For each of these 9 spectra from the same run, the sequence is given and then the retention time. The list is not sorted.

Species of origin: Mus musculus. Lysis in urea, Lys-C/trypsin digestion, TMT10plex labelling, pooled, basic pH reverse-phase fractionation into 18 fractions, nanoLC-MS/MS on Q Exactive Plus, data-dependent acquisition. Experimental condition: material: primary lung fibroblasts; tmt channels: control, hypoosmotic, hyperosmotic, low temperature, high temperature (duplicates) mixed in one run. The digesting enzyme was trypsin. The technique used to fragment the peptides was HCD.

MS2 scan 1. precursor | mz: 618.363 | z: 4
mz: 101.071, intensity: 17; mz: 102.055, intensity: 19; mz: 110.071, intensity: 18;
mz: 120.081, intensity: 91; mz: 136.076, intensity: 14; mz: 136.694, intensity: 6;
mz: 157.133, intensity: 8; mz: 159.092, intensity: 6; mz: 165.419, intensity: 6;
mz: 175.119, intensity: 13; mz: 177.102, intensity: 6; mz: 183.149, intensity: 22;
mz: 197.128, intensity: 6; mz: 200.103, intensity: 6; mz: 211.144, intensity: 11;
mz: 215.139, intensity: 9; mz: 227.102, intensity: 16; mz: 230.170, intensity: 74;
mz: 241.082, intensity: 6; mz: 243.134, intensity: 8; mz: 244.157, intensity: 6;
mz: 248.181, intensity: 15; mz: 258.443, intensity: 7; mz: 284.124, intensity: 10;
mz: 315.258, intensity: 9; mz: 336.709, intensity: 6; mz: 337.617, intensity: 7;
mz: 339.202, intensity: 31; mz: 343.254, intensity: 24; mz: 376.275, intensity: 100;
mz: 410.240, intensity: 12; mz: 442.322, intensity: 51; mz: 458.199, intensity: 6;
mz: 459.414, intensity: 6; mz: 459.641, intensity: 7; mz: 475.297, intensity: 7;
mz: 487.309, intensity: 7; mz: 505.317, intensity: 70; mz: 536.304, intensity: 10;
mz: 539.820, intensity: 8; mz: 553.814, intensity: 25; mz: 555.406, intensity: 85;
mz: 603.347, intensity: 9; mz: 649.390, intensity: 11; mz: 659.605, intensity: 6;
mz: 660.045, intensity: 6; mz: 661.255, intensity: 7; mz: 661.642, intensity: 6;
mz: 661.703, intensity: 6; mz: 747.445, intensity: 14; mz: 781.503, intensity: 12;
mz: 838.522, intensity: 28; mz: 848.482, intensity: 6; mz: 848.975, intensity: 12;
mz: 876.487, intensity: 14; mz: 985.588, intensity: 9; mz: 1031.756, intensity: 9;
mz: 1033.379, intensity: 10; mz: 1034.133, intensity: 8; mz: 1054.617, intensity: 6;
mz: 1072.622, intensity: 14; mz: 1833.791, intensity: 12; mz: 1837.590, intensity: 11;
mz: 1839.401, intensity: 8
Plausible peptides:
- (tmt)-IVLPEGFSPIQALEELEK(tmt) | confident, 99%
Assignments: 101.071 = immonium Q | 102.055 = immonium E | 120.081 = immonium F | 183.149 = int. LP-28 | 200.103 = int. QA | 211.144 = int. LP | 215.139 = int. LE-28 | 227.102 = int. PE | 230.170 = whole tag | 243.134 = int. LE | 244.157 = y2-18(2+) | 284.124 = int. PEG | 315.258 = a1 | 339.202 = int. PIQ | 343.254 = b1 | 376.275 = y1 | 410.240 = int. PIQA | 442.322 = b2 | 487.309 = y2-18 | 505.317 = y2 | 555.406 = b3 | 747.445 = y4 | 781.503 = b5 | 838.522 = b6 | 876.487 = y5 | 985.588 = b7 | 1054.617 = b8-18 | 1072.622 = b8
Recorded at 149.6 min

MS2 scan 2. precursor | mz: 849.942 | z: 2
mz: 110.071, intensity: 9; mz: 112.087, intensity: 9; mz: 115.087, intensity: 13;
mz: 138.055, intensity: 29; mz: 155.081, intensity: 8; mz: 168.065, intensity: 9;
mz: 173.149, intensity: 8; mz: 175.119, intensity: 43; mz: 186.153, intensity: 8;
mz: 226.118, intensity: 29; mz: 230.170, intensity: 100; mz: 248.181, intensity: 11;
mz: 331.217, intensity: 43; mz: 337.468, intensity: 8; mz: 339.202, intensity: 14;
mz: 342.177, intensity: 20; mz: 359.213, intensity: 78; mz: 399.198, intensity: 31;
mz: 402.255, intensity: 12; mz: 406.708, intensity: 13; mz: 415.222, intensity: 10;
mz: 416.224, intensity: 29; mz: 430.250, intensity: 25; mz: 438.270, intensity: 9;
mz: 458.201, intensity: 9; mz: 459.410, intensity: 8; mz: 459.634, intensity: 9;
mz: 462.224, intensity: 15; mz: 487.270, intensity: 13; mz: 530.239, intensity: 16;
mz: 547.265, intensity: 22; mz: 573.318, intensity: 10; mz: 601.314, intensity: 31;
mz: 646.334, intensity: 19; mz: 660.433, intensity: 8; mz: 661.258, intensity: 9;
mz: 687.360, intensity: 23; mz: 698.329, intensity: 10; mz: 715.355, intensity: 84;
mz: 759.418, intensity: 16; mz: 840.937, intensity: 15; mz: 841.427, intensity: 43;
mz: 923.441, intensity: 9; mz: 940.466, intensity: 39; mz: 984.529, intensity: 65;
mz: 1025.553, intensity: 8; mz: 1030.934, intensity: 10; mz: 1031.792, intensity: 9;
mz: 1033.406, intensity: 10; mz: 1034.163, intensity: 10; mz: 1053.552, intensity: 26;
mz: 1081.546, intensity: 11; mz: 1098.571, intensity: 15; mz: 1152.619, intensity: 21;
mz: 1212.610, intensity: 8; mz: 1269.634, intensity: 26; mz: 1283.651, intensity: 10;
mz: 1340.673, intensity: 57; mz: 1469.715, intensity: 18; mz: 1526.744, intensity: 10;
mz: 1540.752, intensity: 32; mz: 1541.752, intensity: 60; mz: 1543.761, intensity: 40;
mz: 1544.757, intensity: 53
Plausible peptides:
- (tmt)-EAGNNPQIVMGPSR | confident, 99%
Assignments: 112.087 = immonium R-17 | 155.081 = int. GP | 175.119 = y1 | 226.118 = int. PQ | 230.170 = whole tag | 331.217 = a1 | 339.202 = int. PQI | 342.177 = y3-17 | 359.213 = b1 | 399.198 = y4-17 | 402.255 = a2 | 416.224 = y4 | 430.250 = b2 | 438.270 = int. PQIV | 487.270 = b3 | 530.239 = y5-17 | 547.265 = y5 | 573.318 = a4 | 601.314 = b4 | 646.334 = y6 | 687.360 = a5 | 698.329 = b5-17 | 715.355 = b5 | 759.418 = y7 | 840.937 = precursor-18(2+) | 841.427 = precursor-17(2+) | 923.441 = b7-17 | 940.466 = b7 | 984.529 = y9 | 1025.553 = a8 | 1053.552 = b8 | 1081.546 = y10-17 | 1098.571 = y10 | 1152.619 = b9 | 1212.610 = y11 | 1269.634 = y12 | 1283.651 = b10 | 1340.673 = b11
Recorded at 69.3 min

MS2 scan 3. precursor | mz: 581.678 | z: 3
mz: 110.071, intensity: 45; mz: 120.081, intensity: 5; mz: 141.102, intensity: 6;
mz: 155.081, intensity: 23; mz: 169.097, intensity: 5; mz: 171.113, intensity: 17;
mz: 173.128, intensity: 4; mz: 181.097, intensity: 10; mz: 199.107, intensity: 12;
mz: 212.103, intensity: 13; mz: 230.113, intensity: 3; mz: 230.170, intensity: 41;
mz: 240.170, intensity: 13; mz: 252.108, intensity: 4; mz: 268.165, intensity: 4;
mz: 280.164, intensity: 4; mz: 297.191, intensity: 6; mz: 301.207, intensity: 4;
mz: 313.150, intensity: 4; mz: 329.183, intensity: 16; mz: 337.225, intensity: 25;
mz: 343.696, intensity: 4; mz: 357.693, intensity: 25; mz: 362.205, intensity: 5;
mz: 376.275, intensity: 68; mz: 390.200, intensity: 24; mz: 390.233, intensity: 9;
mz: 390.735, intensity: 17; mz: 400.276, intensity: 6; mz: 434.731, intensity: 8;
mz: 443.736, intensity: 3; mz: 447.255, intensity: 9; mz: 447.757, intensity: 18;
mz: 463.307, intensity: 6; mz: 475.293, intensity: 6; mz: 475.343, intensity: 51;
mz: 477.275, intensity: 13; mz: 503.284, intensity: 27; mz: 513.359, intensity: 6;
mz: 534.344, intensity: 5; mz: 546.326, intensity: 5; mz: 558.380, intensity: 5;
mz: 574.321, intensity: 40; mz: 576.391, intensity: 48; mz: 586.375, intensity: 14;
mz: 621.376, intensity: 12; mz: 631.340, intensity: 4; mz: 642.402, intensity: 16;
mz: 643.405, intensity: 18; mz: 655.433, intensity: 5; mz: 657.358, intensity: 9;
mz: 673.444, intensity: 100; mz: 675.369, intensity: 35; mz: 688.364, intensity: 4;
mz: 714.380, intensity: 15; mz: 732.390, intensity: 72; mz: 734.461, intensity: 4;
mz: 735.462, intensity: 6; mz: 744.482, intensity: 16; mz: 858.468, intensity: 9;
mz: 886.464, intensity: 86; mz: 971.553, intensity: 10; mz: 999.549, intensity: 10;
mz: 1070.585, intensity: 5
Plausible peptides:
- (tmt)-C(cam)LATGPGIAPTVK(tmt) | confident, 99%
Assignments: 141.102 = int. AP-28 | 155.081 = int. GP | 169.097 = int. AP | 171.113 = int. GI | 181.097 = int. PT-18 | 199.107 = int. PT | 212.103 = int. GPG | 230.113 = int. ATG | 230.170 = whole tag | 268.165 = int. PGI | 313.150 = int. TGPG | 337.225 = y4(2+) | 362.205 = a1 | 376.275 = y1 | 390.200 = b1 | 475.293 = a2 | 475.343 = y2 | 503.284 = b2 | 546.326 = a3 | 558.380 = y3-18 | 574.321 = b3 | 576.391 = y3 | 655.433 = y4-18 | 657.358 = b4-18 | 673.444 = y4 | 675.369 = b4 | 714.380 = b5-18 | 732.390 = b5 | 744.482 = y5 | 858.468 = a7 | 886.464 = b7 | 971.553 = a8 | 999.549 = b8 | 1070.585 = b9
Looks chimeric with: (tmt)-AVIEHNLLSASK(tmt) (3+), giving 400.276 = b2 | 463.307 = y2 | 513.359 = b3 | 534.344 = y3 | 621.376 = y4 | 642.402 = b4 | 734.461 = y5
Recorded at 95.8 min

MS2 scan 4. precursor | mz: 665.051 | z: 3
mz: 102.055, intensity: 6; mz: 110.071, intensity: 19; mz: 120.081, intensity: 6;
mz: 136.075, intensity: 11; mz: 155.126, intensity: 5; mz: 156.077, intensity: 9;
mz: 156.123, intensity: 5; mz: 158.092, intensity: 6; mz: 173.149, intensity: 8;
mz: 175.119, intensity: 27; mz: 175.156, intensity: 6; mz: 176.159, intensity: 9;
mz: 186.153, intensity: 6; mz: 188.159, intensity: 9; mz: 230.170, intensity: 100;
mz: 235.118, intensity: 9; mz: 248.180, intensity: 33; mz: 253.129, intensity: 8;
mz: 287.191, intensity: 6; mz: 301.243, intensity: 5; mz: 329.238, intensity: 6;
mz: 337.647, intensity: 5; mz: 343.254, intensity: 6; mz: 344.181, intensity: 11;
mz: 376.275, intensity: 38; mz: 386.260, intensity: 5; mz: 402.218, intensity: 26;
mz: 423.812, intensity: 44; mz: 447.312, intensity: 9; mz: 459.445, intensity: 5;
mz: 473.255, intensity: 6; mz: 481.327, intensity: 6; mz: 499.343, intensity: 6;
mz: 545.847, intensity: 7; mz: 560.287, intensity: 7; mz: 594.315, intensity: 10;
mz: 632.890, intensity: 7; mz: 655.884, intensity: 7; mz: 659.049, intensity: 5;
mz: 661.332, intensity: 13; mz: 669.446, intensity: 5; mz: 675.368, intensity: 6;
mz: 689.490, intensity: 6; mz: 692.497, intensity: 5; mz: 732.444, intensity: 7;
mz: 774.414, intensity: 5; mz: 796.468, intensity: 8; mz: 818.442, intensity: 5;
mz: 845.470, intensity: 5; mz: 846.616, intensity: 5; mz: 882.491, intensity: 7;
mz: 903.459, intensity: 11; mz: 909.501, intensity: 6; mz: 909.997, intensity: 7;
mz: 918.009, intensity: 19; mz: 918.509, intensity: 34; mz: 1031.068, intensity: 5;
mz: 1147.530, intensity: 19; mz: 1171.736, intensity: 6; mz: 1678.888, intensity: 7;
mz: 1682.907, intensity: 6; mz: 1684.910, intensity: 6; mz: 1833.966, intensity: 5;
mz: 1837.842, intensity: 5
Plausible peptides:
- (tmt)-GDASTLEEDLK(tmt)K(tmt) | confident, 99%
Assignments: 102.055 = immonium E | 230.170 = whole tag | 287.191 = b1 | 344.181 = int. TLE | 376.275 = y1 | 402.218 = b2 | 423.812 = y3(2+) | 473.255 = b3 | 481.327 = y4(2+) | 545.847 = y5(2+) | 560.287 = b4 | 659.049 = precursor-18(3+) | 661.332 = b5 | 774.414 = b6 | 796.468 = y10(2+) | 845.470 = y11-17(2+) | 846.616 = y3 | 903.459 = b7 | 1147.530 = b9
Recorded at 96.2 min

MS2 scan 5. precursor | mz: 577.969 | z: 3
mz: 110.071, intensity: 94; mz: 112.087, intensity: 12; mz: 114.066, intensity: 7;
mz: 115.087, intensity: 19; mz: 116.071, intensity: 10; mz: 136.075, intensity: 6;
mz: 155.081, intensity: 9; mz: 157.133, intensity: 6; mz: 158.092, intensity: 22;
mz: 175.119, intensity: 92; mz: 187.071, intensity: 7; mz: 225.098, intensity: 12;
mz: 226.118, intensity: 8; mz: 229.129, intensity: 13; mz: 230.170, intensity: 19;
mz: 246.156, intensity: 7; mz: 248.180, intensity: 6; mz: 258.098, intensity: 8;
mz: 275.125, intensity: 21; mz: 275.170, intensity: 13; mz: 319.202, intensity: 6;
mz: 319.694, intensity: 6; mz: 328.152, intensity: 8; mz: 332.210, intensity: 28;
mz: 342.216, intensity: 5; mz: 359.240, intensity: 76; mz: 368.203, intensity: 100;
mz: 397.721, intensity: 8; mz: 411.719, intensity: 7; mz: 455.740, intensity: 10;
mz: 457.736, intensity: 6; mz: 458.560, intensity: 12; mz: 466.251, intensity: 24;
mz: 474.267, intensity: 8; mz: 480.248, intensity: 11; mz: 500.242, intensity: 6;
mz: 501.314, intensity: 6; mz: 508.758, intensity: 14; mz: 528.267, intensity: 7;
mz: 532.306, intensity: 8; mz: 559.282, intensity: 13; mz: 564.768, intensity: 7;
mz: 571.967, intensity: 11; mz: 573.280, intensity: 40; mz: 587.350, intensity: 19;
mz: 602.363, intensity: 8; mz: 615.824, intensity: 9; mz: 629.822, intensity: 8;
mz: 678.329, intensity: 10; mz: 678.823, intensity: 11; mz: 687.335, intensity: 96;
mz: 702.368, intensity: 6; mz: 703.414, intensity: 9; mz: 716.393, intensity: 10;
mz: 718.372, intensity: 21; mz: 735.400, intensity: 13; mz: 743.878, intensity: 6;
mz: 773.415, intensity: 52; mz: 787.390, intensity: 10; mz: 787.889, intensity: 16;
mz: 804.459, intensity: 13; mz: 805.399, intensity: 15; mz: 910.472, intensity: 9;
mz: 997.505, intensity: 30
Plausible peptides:
- (tmt)-YRADSHGELDLAR | confident, 99%
Assignments: 110.071 = immonium H | 112.087 = immonium R-17 | 136.075 = immonium Y | 158.092 = y1-17 | 175.119 = y1 | 187.071 = int. AD | 225.098 = int. SH | 229.129 = y2-17 | 230.170 = whole tag | 246.156 = y2 | 275.170 = b2(2+) | 342.216 = y3-17 | 359.240 = y3 | 368.203 = b4(2+) | 411.719 = b5(2+) | 455.740 = y8(2+) | 474.267 = y4 | 480.248 = b6(2+) | 500.242 = b7-17(2+) | 508.758 = b7(2+) | 532.306 = b2-17 | 564.768 = b8-17(2+) | 571.967 = precursor-18(3+) | 573.280 = b8(2+) | 587.350 = y5 | 602.363 = b3-18 | 629.822 = b9(2+) | 678.329 = b10-18(2+) | 678.823 = b10-17(2+) | 687.335 = b10(2+) | 716.393 = y6 | 718.372 = b4-17 | 735.400 = b4 | 743.878 = b11(2+) | 773.415 = y7 | 805.399 = b5-17 | 910.472 = y8 | 997.505 = y9
Recorded at 64.1 min

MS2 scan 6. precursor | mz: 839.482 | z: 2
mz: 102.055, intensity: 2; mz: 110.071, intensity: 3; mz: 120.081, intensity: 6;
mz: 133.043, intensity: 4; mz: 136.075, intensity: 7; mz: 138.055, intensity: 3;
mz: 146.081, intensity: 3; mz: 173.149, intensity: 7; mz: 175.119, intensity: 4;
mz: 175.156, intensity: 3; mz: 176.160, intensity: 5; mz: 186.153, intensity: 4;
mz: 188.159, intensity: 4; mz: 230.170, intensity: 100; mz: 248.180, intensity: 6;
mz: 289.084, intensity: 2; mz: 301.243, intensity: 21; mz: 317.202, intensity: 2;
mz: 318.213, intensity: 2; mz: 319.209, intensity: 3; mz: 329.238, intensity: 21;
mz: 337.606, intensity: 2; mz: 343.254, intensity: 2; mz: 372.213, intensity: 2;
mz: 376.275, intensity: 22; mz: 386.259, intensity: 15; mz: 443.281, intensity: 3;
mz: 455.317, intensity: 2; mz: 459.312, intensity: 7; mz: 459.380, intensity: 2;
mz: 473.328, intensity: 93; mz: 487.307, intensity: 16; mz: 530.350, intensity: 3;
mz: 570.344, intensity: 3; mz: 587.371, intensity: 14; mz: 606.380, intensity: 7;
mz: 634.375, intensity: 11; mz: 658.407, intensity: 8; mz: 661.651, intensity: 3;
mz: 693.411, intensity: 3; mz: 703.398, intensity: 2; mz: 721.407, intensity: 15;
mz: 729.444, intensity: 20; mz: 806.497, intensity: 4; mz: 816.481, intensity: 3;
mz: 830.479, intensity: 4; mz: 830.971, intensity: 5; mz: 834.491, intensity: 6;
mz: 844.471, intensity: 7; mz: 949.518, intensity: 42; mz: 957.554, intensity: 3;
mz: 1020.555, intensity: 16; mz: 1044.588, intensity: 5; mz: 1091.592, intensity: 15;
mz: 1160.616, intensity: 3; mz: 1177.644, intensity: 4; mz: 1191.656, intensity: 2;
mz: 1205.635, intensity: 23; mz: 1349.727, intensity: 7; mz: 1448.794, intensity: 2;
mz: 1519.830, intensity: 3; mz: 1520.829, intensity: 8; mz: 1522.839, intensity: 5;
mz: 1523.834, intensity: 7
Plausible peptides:
- (tmt)-VGTFSLDAANPK(tmt) | confident, 99%
Assignments: 120.081 = immonium F | 230.170 = whole tag | 301.243 = a1 | 329.238 = b1 | 376.275 = y1 | 386.259 = b2 | 455.317 = y2-18 | 459.312 = a3 | 473.328 = y2 | 487.307 = b3 | 570.344 = y3-17 | 587.371 = y3 | 606.380 = a4 | 634.375 = b4 | 658.407 = y4 | 693.411 = a5 | 703.398 = b5-18 | 721.407 = b5 | 729.444 = y5 | 806.497 = a6 | 816.481 = b6-18 | 830.479 = precursor-18(2+) | 830.971 = precursor-17(2+) | 834.491 = b6 | 844.471 = y6 | 949.518 = b7 | 957.554 = y7 | 1020.555 = b8 | 1044.588 = y8 | 1091.592 = b9 | 1177.644 = a10 | 1191.656 = y9 | 1205.635 = b10 | 1349.727 = y11
Recorded at 109.7 min

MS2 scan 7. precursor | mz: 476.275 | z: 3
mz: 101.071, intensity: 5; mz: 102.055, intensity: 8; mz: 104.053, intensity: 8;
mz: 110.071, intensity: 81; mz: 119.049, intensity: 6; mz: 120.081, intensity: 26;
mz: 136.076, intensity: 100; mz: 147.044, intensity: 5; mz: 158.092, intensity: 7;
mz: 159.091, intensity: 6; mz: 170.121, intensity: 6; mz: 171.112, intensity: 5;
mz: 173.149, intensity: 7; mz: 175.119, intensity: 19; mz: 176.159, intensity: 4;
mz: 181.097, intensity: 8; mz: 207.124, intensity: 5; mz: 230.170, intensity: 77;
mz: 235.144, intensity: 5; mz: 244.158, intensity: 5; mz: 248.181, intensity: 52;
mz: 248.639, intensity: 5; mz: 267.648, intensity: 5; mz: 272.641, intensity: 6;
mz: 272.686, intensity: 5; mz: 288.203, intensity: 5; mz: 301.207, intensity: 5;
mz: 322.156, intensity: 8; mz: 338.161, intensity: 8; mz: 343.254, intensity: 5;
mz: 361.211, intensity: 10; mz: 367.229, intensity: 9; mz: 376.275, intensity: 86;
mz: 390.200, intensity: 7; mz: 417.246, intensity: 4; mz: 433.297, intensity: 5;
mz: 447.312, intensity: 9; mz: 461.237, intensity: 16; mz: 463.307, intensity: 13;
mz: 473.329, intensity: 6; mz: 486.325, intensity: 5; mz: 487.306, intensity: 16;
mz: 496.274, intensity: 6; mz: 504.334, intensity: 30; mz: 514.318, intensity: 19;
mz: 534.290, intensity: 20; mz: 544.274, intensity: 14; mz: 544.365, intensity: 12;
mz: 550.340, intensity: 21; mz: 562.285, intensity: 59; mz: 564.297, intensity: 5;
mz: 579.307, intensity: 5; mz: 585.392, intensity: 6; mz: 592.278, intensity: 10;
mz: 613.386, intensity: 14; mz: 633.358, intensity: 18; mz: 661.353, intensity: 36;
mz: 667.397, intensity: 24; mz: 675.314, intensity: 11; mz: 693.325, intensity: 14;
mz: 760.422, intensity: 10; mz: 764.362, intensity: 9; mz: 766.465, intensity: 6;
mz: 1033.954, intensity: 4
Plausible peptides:
- (tmt)-MNSVVYQK(tmt) | confident, 99%
Assignments: 101.071 = immonium Q | 104.053 = immonium M | 136.076 = immonium Y | 230.170 = whole tag | 244.158 = y2-17(2+) | 361.211 = b1 | 376.275 = y1 | 486.325 = y2-18 | 487.306 = y2-17 | 504.334 = y2 | 534.290 = a3 | 544.274 = b3-18 | 562.285 = b3 | 633.358 = a4 | 661.353 = b4 | 667.397 = y3 | 760.422 = b5 | 766.465 = y4
Recorded at 81.9 min

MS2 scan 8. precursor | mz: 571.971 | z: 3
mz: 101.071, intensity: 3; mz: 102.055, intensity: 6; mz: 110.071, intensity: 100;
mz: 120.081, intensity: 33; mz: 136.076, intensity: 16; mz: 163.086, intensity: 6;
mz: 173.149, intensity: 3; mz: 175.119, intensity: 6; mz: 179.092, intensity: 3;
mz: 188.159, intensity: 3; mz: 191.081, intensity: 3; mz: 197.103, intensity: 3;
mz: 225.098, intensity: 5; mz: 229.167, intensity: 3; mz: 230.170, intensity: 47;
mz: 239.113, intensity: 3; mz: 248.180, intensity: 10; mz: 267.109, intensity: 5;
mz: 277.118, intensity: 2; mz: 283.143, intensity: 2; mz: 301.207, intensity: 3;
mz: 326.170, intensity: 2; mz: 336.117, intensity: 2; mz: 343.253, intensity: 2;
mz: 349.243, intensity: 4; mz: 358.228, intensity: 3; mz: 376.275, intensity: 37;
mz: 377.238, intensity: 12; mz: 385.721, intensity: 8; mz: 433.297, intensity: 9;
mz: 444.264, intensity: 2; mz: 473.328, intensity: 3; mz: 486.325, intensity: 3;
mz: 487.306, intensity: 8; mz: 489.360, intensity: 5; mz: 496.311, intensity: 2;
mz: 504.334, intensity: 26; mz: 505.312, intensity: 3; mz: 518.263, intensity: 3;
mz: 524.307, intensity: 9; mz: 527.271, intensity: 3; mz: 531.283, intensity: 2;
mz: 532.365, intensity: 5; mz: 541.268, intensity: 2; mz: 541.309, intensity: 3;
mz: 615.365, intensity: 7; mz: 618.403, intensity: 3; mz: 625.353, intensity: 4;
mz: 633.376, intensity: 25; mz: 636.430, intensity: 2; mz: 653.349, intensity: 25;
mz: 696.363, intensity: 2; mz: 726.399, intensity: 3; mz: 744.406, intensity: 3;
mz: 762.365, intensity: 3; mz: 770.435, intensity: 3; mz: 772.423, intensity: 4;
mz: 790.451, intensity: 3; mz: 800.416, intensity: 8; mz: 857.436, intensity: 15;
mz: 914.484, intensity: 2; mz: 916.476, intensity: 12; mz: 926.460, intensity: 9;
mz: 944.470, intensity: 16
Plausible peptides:
- (tmt)-FFEFGSHEQK(tmt) | confident, 99%
Assignments: 101.071 = immonium Q | 102.055 = immonium E | 110.071 = immonium H | 120.081 = immonium F | 197.103 = int. SH-28 | 225.098 = int. SH | 230.170 = whole tag | 239.113 = int. HE-28 | 267.109 = int. HE | 277.118 = int. FE | 349.243 = a1 | 376.275 = y1 | 377.238 = b1 | 385.721 = y4(2+) | 486.325 = y2-18 | 487.306 = y2-17 | 496.311 = a2 | 504.334 = y2 | 524.307 = b2 | 531.283 = y7(2+) | 541.268 = b7(2+) | 615.365 = y3-18 | 625.353 = a3 | 633.376 = y3 | 653.349 = b3 | 770.435 = y4 | 772.423 = a4 | 800.416 = b4 | 857.436 = b5 | 914.484 = y6 | 916.476 = a6 | 926.460 = b6-18 | 944.470 = b6
Recorded at 111.6 min

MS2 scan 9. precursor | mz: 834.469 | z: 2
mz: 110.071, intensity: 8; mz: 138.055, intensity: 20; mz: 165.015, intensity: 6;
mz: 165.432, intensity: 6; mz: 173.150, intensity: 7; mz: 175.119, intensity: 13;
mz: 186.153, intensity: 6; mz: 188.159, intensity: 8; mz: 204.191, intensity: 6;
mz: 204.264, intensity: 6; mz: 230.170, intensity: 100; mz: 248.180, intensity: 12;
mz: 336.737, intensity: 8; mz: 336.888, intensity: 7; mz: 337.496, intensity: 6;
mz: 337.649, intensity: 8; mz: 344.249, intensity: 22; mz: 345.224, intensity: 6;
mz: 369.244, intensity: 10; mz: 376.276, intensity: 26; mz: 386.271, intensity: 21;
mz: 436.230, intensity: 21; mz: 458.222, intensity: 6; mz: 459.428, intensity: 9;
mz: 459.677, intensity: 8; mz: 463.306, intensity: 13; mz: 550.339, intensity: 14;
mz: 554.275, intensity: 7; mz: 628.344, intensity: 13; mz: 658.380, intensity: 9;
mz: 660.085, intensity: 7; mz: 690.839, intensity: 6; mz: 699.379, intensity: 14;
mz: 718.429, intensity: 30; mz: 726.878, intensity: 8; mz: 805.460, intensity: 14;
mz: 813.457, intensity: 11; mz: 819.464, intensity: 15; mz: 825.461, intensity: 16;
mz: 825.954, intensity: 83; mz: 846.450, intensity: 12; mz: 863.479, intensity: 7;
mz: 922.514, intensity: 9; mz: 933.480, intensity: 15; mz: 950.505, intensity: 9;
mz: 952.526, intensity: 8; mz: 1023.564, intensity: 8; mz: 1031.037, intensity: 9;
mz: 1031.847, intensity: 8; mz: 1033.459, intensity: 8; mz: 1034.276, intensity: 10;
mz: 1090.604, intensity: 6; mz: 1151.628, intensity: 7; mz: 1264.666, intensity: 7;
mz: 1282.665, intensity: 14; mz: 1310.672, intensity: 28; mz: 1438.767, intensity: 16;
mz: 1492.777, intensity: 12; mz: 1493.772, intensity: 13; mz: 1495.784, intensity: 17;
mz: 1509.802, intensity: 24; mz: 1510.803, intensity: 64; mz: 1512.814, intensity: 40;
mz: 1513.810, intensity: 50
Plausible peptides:
- (tmt)-RMQAFSPASSK(tmt) | confident, 99%
Assignments: 230.170 = whole tag | 376.276 = y1 | 386.271 = b1 | 463.306 = y2 | 550.339 = y3 | 628.344 = b3-17 | 699.379 = b4-17 | 718.429 = y5 | 805.460 = y6 | 825.461 = precursor-18(2+) | 825.954 = precursor-17(2+) | 846.450 = b5-17 | 863.479 = b5 | 922.514 = a6 | 933.480 = b6-17 | 950.505 = b6 | 952.526 = y7 | 1023.564 = y8 | 1151.628 = y9 | 1282.665 = y10
Recorded at 70.3 min